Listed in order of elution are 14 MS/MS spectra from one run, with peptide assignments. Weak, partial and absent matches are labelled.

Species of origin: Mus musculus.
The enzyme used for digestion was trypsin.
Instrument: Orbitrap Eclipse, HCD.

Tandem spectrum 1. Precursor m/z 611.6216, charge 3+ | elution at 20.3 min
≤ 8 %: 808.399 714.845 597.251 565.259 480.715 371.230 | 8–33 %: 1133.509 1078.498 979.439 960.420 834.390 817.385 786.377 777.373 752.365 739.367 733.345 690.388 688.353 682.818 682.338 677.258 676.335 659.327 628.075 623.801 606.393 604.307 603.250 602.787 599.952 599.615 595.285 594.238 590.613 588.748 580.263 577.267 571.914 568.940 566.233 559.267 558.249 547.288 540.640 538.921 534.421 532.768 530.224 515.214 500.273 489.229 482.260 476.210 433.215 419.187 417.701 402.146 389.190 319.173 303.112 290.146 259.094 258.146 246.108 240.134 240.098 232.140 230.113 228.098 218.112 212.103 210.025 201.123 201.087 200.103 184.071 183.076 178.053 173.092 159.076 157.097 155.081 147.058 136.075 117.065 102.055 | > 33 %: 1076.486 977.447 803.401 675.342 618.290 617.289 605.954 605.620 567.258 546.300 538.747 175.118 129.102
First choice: not identified

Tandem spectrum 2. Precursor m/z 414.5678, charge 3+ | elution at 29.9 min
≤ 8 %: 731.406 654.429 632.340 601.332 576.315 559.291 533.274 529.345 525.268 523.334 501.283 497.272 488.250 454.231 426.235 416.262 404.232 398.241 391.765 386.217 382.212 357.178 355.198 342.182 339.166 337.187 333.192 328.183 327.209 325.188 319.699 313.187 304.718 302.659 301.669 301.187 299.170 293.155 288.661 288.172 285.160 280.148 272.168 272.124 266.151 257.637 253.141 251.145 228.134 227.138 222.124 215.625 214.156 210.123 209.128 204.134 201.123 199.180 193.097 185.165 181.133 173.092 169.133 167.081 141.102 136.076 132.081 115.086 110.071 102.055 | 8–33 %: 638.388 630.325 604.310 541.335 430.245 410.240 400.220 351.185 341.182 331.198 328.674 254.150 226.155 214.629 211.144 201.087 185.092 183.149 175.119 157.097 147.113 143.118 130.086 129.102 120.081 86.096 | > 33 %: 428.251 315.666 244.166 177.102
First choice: (+57.02)-FKAEAPLPSPK
Conf.: moderate
Other candidates: FK(+57.02)AEAPLPSPK (very weak)
Too few site-determining ions to place the modification firmly.
Assigned peaks for the first candidate:
147.113	y1
244.166	y2
331.198	y3
428.251	y4
214.629	y4²⁺
541.335	y5
638.388	y6
319.699	y6²⁺
333.192	b2
404.232	b3
533.274	b4
604.310	b5
302.659	b5²⁺
351.185	b6²⁺
129.102	y1-H2O
130.086	y1-NH3
226.155	y2-H2O
227.138	y2-NH3
313.187	y3-H2O
157.097	y3-H2O²⁺
410.240	y4-H2O
386.217	b3-H2O
342.182	b6-H2O²⁺
177.102	a1
576.315	a5
167.081	int(PS-H2O)
173.092	int(AE-CO)
183.149	int(PL-CO)
185.092	int(PS)
201.087	int(AE)
211.144	int(PL)
272.124	int(AEA)
400.220	int(KAEA)
86.096	L/I immonium
102.055	E immonium
120.081	F immonium

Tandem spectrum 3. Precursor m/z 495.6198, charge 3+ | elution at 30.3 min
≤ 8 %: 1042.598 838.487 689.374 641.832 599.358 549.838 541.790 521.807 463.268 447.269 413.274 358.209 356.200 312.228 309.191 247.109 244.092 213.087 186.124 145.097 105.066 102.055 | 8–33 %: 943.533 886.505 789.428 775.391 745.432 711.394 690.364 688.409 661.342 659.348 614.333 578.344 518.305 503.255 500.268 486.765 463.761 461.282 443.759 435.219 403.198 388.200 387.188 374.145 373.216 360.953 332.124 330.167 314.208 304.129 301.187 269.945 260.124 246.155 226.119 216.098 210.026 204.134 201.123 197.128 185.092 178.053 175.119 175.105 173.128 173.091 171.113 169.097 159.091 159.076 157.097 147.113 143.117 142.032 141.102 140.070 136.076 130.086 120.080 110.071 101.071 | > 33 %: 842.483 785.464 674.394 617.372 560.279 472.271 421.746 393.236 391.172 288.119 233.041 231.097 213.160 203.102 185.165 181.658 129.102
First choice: TEVLVTPAGVASK(+57.02)R
Conf.: moderate
Assigned peaks:
175.119	y1
447.269	y3
518.305	y4
617.372	y5
309.191	y5²⁺
674.394	y6
745.432	y7
373.216	y7²⁺
842.483	y8
421.746	y8²⁺
943.533	y9
472.271	y9²⁺
1042.598	y10
521.807	y10²⁺
578.344	y11²⁺
231.097	b2
330.167	b3
599.358	y5-H2O
463.268	y9-H2O²⁺
463.761	y9-NH3²⁺
213.087	b2-H2O
203.102	a2
226.119	int(PAG)
312.228	int(VLV)
314.208	int(LVT)
413.274	int(VLVT)
102.055	E immonium

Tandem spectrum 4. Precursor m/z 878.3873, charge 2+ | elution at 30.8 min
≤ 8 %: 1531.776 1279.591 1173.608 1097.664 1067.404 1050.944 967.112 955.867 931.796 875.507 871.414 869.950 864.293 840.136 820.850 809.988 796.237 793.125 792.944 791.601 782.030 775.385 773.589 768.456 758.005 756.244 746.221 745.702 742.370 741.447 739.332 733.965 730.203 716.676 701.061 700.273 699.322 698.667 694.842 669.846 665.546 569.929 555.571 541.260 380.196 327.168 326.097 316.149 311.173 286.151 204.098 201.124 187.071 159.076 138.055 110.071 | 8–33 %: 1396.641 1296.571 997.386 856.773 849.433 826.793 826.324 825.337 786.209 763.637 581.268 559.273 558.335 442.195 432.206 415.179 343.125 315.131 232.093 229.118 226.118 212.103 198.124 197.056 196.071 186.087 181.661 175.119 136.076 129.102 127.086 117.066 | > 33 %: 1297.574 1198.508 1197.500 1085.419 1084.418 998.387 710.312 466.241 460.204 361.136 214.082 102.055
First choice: (+57.02)-SSEVVLSGDDEDYQR
Conf.: moderate
Assigned peaks:
175.119	y1
466.241	y3
581.268	y4
710.312	y5
825.337	y6
997.386	y8
1084.418	y9
1197.500	y10
1296.571	y11
232.093	b2
361.136	b3
460.204	b4
559.273	b5
286.151	y2-NH3
214.082	b2-H2O
343.125	b3-H2O
442.195	b4-H2O
541.260	b5-H2O
117.066	a1
204.098	a2
432.206	a4
201.124	int(LS)
229.118	int(EV)
316.149	int(SEV)
102.055	E immonium
136.076	Y immonium
998.387	y8 13C

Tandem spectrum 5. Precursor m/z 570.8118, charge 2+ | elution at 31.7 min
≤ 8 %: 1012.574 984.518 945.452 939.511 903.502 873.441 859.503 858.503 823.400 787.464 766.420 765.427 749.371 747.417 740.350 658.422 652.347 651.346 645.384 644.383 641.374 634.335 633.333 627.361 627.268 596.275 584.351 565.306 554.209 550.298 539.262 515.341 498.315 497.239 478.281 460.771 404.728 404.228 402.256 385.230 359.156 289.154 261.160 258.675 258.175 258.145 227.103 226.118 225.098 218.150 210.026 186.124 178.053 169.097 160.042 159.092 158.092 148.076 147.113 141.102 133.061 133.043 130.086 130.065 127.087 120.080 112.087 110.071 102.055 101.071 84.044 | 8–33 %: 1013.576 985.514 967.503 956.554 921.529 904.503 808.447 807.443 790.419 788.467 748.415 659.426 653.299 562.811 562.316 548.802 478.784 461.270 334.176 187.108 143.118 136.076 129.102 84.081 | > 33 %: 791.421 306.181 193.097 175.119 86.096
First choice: (+57.02)-YLYEIARR
Conf.: strong
Matched intensity: 38% | Cleavages seen: 6 of 7 | Stretches of unproven order: A6-R7
Assigned peaks:
175.119	y1
402.256	y3
515.341	y4
258.175	y4²⁺
644.383	y5
807.443	y6
404.228	y6²⁺
460.771	y7²⁺
334.176	b2
497.239	b3
158.092	y1-NH3
385.230	y3-NH3
498.315	y4-NH3
627.361	y5-NH3
790.419	y6-NH3
903.502	y7-NH3
193.097	a1
306.181	a2
84.044	E-H2O immonium
86.096	L/I immonium
102.055	E immonium
112.087	R-NH3 immonium
136.076	Y immonium

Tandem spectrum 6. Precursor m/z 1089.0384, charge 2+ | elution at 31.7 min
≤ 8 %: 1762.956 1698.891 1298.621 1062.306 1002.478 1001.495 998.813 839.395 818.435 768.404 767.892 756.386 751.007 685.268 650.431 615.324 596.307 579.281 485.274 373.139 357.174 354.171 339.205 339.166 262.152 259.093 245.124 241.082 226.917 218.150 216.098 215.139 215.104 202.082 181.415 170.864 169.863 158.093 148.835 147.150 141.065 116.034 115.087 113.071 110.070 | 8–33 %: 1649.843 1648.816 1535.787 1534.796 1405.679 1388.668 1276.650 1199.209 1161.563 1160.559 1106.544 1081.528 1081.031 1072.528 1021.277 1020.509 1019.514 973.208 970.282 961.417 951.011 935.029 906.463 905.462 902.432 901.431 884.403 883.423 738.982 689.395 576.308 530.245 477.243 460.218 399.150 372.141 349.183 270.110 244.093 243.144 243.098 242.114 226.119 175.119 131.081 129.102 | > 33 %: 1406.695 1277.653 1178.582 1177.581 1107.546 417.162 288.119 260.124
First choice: (+57.02)-TEELNKEVASNSELVQSSR
Conf.: moderate
Assigned peaks:
175.119	y1
262.152	y2
349.183	y3
477.243	y4
576.308	y5
689.395	y6
818.435	y7
905.462	y8
1019.514	y9
1106.544	y10
1177.581	y11
1276.650	y12
1405.679	y13
288.119	b2
417.162	b3
530.245	b4
901.431	b7
158.093	y1-NH3
245.124	y2-NH3
460.218	y4-NH3
1001.495	y9-H2O
1002.478	y9-NH3
1160.559	y11-NH3
1388.668	y13-NH3
270.110	b2-H2O
399.150	b3-H2O
883.423	b7-H2O
884.403	b7-NH3
131.081	a1
260.124	a2
202.082	int(SN)
216.098	int(QS)
241.082	int(EE-H2O)
243.144	int(NK)
259.093	int(EE)
339.166	int(ELN-H2O)
357.174	int(ELN)
485.274	int(ELNK)
902.432	b7 13C
906.463	y8 13C
1161.563	y11-NH3 13C

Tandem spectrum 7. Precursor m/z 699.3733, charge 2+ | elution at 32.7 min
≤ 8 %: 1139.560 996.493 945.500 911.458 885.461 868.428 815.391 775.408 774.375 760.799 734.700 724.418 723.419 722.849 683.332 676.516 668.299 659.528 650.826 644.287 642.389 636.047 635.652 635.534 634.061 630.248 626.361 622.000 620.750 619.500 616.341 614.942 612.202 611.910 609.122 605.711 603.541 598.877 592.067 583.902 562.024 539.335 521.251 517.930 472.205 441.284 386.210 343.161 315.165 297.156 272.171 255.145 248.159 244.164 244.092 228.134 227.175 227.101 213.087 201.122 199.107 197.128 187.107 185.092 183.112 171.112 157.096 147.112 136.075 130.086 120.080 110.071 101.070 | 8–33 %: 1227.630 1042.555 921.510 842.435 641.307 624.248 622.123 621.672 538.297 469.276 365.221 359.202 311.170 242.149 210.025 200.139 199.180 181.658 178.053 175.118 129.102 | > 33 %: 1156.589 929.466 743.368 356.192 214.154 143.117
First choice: (+57.02)-LANISVPASESPR
Conf.: strong
Matched intensity: 59% | Cleavages seen: 9 of 12 | Stretches of unproven order: P7-E10
Assigned peaks:
175.118	y1
272.171	y2
359.202	y3
743.368	y7
842.435	y8
929.466	y9
1042.555	y10
1156.589	y11
1227.630	y12
171.112	b1
242.149	b2
356.192	b3
469.276	b4
255.145	y2-NH3
911.458	y9-H2O
1139.560	y11-NH3
538.297	b5-H2O
143.117	a1
214.154	a2
441.284	a4
157.096	int(SP-CO)
183.112	int(IS-H2O)
185.092	int(SP)
187.107	int(SV)
197.128	int(VP)
200.139	int(NI-CO)
201.122	int(IS)
228.134	int(NI)
297.156	int(NIS-H2O)
315.165	int(NIS)
472.205	int(PASES)

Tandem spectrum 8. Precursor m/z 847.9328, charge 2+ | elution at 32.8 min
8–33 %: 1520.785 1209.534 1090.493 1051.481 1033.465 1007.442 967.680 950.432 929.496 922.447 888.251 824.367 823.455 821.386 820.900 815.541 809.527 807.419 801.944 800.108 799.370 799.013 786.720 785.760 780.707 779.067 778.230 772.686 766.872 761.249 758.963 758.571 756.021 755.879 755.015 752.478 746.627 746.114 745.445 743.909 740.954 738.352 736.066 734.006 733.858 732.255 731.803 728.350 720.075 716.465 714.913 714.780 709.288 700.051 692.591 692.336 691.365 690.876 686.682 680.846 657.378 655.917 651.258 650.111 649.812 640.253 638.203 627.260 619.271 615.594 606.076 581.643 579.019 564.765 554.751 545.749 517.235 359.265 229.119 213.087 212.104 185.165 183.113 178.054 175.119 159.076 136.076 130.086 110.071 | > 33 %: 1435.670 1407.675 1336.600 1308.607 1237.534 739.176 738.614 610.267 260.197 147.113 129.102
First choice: SGRYEVEETE(+57.02)VVIK
Conf.: moderate
Other candidates: SGRYEVEE(+57.02)TEVVIK (very weak)
Too few site-determining ions to place the modification firmly.
Assigned peaks for the first candidate:
147.113	y1
260.197	y2
359.265	y3
745.445	y6
692.336	b6
821.386	b7
950.432	b8
1051.481	b9
1237.534	b10
619.271	b10²⁺
1336.600	b11
1435.670	b12
129.102	y1-H2O
130.086	y1-NH3
1033.465	b9-H2O
517.235	b9-H2O²⁺
610.267	b10-H2O²⁺
1209.534	a10
1308.607	a11
1407.675	a12
136.076	Y immonium

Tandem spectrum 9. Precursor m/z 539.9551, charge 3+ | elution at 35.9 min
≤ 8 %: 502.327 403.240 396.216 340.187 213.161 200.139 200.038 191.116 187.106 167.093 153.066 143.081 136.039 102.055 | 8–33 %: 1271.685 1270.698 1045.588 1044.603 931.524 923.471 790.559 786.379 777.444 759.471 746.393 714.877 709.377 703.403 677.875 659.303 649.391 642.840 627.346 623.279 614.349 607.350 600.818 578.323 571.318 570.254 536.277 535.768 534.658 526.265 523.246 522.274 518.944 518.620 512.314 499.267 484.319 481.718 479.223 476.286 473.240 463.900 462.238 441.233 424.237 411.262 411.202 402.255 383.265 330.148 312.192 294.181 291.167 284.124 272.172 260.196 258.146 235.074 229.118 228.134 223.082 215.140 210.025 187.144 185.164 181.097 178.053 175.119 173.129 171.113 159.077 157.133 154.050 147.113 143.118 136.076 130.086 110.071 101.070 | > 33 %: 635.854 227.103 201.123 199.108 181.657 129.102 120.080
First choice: ISM(+15.99)PEIDLNLK(+57.02)GSK
Conf.: weak
Other candidates: ISM(+15.99)PEID(+57.02)LNLKGSK (very weak)
Too few site-determining ions to place the modification firmly.
Assigned peaks for the first candidate:
147.113	y1
291.167	y3
476.286	y4
703.403	y6
931.524	y8
1044.603	y9
1270.698	y11
635.854	y11²⁺
424.237	y11³⁺
709.377	y12²⁺
201.123	b2
129.102	y1-H2O
130.086	y1-NH3
578.323	y10-H2O²⁺
627.346	y11-NH3²⁺
330.148	b3-H2O
173.129	a2
518.620	prec-CH4SO³⁺
340.187	int(PEI)
102.055	E immonium

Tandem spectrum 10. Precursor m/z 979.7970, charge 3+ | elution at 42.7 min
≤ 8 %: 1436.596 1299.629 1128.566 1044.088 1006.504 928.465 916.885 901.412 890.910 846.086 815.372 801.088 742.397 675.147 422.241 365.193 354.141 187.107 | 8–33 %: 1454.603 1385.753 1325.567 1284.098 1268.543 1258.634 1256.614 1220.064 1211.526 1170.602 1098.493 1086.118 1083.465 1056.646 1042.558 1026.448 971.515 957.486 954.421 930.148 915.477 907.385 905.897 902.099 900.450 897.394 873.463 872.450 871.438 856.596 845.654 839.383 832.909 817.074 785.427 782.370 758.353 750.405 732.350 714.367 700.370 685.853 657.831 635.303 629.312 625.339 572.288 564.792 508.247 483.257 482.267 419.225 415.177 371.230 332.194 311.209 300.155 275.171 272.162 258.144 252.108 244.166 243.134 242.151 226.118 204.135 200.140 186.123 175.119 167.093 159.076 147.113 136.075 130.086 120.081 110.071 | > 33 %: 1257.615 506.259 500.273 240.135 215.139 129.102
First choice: LEKEIETYHNLLEGGQE(+57.02)DFESSGAGK
Conf.: very weak
Other candidates: LEKEIETYHNLLEGGQED(+57.02)FESSGAGK (very weak); LEKEIETYHNLLE(+57.02)GGQEDFESSGAGK (very weak)
Too few site-determining ions to place the modification firmly.
Assigned peaks for the first candidate:
147.113	y1
204.135	y2
275.171	y3
332.194	y4
419.225	y5
506.259	y6
635.303	y7
782.370	y8
897.394	y9
1083.465	y10
1211.526	y11
1268.543	y12
1325.567	y13
1454.603	y14
1098.493	y20²⁺
1284.098	y23²⁺
243.134	b2
371.230	b3
500.273	b4
742.397	b6
1006.504	b8
572.288	b9²⁺
1257.615	b10
629.312	b10²⁺
685.853	b11²⁺
129.102	y1-H2O
130.086	y1-NH3
186.123	y2-H2O
187.107	y2-NH3
258.144	y3-NH3
1436.596	y14-H2O
482.267	b4-H2O
215.139	a2
252.108	int(HN)
300.155	int(LEG)
365.193	int(HNL)
110.071	H immonium
120.081	F immonium
136.075	Y immonium

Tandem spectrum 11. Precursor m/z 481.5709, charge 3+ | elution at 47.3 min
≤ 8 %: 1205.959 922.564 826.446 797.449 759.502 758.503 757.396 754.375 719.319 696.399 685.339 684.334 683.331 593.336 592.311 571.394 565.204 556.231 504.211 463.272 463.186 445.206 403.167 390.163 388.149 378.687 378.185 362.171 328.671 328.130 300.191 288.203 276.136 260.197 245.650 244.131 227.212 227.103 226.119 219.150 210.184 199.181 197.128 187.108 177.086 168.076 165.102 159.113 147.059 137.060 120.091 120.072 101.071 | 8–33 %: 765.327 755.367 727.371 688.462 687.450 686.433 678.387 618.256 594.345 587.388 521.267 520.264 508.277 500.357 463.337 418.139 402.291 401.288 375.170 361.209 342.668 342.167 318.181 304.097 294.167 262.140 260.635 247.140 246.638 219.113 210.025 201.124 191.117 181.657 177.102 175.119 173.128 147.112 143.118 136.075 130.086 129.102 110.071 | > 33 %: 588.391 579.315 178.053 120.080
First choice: (+43.01)-TVMENFVAFVDK
Conf.: strong
Matched intensity: 32% | Cleavages seen: 10 of 11 | Stretches of unproven order: T1-V2
Assigned peaks:
147.112	y1
262.140	y2
361.209	y3
508.277	y4
579.315	y5
678.387	y6
244.131	b2
375.170	b3
504.211	b4
618.256	b5
765.327	b6
129.102	y1-H2O
130.086	y1-NH3
226.119	b2-H2O
318.181	int(FVA)
362.171	int(FVD)
120.080	F immonium

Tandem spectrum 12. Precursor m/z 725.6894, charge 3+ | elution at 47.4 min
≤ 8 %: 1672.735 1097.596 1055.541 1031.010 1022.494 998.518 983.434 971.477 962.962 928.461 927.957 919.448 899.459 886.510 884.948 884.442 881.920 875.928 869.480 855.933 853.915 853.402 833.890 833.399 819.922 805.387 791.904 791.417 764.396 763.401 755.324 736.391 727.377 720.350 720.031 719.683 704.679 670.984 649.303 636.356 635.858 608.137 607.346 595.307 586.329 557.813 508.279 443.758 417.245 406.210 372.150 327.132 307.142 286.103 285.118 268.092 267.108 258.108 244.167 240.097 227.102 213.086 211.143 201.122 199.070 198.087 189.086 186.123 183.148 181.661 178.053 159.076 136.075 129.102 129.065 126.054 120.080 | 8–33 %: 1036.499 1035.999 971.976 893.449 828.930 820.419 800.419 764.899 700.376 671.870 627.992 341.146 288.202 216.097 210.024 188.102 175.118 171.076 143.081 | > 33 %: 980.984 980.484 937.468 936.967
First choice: NTSSEQE(+57.02)EVVEALREEIR
Conf.: weak
Other candidates: NTSSEQEE(+57.02)VVEALREEIR (very weak); NTSSE(+57.02)QEEVVEALREEIR (very weak)
Too few site-determining ions to place the modification firmly.
Assigned peaks for the first candidate:
175.118	y1
288.202	y2
417.245	y3
886.510	y7
443.758	y7²⁺
508.279	y8²⁺
557.813	y9²⁺
607.346	y10²⁺
671.870	y11²⁺
764.899	y12²⁺
828.930	y13²⁺
893.449	y14²⁺
936.967	y15²⁺
980.484	y16²⁺
1031.010	y17²⁺
216.097	b2
869.480	y7-NH3
998.518	y8-NH3
1097.596	y9-NH3
819.922	y13-H2O²⁺
820.419	y13-NH3²⁺
884.442	y14-H2O²⁺
927.957	y15-H2O²⁺
928.461	y15-NH3²⁺
971.477	y16-H2O²⁺
971.976	y16-NH3²⁺
1022.494	y17-NH3²⁺
198.087	b2-H2O
199.070	b2-NH3
285.118	b3-H2O
286.103	b3-NH3
372.150	b4-H2O
188.102	a2
719.683	prec-H2O³⁺
171.076	int(TS-H2O)
189.086	int(TS)
240.097	int(EQ-H2O)
258.108	int(EQ)
884.948	y14-H2O²⁺ 13C
937.468	y15²⁺ 13C
980.984	y16²⁺ 13C

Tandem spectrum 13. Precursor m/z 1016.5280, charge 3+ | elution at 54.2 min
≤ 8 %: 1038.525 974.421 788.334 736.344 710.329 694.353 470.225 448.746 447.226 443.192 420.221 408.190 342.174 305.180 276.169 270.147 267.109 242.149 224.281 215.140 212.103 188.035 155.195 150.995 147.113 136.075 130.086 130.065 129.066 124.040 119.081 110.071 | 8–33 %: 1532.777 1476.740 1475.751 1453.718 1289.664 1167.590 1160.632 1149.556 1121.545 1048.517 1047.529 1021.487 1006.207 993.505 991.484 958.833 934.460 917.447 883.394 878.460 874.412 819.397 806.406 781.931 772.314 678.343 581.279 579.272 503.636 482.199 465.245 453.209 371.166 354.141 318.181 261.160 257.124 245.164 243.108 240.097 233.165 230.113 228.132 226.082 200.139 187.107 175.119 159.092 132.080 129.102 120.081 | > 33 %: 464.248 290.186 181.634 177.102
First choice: QQELHLGQRHQEPQEQELHLGQKQK with an M+1 precursor
Conf.: weak
Assigned peaks:
147.113	y1
781.931	y13²⁺
257.124	b2
806.406	b7
934.460	b8
678.343	b11²⁺
1048.517	b17²⁺
129.102	y1-H2O
130.086	y1-NH3
240.097	b2-NH3
917.447	b8-NH3
110.071	H immonium

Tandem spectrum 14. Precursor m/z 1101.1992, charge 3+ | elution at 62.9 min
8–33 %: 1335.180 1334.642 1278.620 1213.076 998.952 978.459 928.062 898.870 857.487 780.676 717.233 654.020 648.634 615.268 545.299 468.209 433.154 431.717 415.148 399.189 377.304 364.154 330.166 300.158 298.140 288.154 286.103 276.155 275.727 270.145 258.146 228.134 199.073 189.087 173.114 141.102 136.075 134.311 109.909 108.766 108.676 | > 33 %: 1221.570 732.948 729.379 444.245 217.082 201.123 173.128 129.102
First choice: SLSESELIGELSADFDRSTYQDKPSTPAEK with an M+1 precursor
Conf.: strong
Matched intensity: 62% | Cleavages seen: 9 of 29 | Stretches of unproven order: S1-L2, E4-E6, G9-D22, P24-S25, P27-A28, E29-K30
Assigned peaks:
276.155	y2
444.245	y4
545.299	y5
729.379	y7
857.487	y8
1221.570	y22²⁺
1334.642	y24²⁺
201.123	b2
288.154	b3
129.102	y1-H2O
258.146	y2-H2O
330.166	y3-NH3
1213.076	y22-NH3²⁺
270.145	b3-H2O
399.189	b4-H2O
615.268	b6-H2O
173.128	a2
189.087	int(ST)
199.073	int(SE-H2O)
217.082	int(SE)
298.140	int(PAE)
300.158	int(IGE)
433.154	int(SESE)
136.075	Y immonium